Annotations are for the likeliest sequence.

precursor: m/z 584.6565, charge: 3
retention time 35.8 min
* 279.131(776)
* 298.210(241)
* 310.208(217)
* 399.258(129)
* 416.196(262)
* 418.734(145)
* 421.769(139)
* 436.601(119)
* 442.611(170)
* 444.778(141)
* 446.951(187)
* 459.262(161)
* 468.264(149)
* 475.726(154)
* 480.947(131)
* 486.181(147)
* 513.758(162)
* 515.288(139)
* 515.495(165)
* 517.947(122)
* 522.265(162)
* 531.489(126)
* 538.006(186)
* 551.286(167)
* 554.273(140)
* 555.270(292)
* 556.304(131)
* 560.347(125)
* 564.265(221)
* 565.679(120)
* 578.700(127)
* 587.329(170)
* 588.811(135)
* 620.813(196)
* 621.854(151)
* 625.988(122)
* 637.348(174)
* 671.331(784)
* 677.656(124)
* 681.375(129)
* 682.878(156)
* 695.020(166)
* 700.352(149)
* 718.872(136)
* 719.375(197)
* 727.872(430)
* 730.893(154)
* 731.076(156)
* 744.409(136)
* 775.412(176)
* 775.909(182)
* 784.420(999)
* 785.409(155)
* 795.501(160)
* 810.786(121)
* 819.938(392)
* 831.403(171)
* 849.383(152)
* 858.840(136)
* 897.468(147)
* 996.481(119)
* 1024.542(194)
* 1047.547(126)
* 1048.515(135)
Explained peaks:
- 279.131: y2
- 298.210: b3
- 399.258: internal ALLT
- 416.196: y3
- 459.262: internal LTIM
- 555.270: y9-H2O++
- 564.265: y9++
- 620.813: y10++
- 671.331: y11++
- 718.872: y12-H2O++
- 719.375: y12-NH3++
- 727.872: y12++
- 744.409: y6
- 775.412: y13-H2O++
- 775.909: y13-NH3++
- 784.420: y13++
- 819.938: y14++
- 996.481: y8
Match: LALLTIMDHTVKHPY 99%
Calculated monoisotopic mass: 1750.9440 Da; Precursor error: +2.1 ppm; Explained intensity: 46%; Source protein: Carboxypeptidase A1 (Cpa1, Q7TPZ8); Species: Mus musculus; Precursor neutral mass: 1750.948 Da; Order taken from the database: D8-H9, T10-K12, P14-Y15

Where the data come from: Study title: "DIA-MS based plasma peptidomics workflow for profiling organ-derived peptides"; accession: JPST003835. Species sampled: Mus musculus. Conditions of this sample: material: pancreas; extract: endogenous peptide extract. Enzyme: none (no digestion step). Measurements were performed with timsTOF HT as the instrument.